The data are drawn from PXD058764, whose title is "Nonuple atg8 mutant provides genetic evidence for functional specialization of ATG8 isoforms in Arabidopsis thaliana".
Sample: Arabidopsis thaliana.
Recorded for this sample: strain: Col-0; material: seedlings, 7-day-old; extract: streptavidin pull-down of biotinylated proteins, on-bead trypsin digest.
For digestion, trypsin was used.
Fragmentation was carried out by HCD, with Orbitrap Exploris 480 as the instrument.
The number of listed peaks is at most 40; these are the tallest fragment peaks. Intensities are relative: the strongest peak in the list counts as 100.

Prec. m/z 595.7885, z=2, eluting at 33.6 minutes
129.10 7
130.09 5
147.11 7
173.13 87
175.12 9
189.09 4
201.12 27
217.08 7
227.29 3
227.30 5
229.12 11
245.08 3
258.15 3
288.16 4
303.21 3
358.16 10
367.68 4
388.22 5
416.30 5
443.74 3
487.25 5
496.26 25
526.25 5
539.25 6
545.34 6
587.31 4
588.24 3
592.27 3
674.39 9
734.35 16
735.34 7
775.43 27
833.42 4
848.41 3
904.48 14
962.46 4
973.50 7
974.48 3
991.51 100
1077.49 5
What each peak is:
- 147.11: y1
- 526.25: y4
- 734.35: y6
- 367.68: y6^2+
- 833.42: y7
- 962.46: y8
- 1077.49: y9
- 539.25: y9^2+
- 229.12: b2
- 358.16: b3
- 129.10: y1-H2O
- 130.09: y1-NH3
- 258.15: y2-H2O
- 201.12: a2
Candidates:
1. LDEVHASYEK (0.99)
Elemental formula: C52H79N13O19
Observed mass: 1189.562 Da
Order not shown by the fragments: H5-A6, S7-E9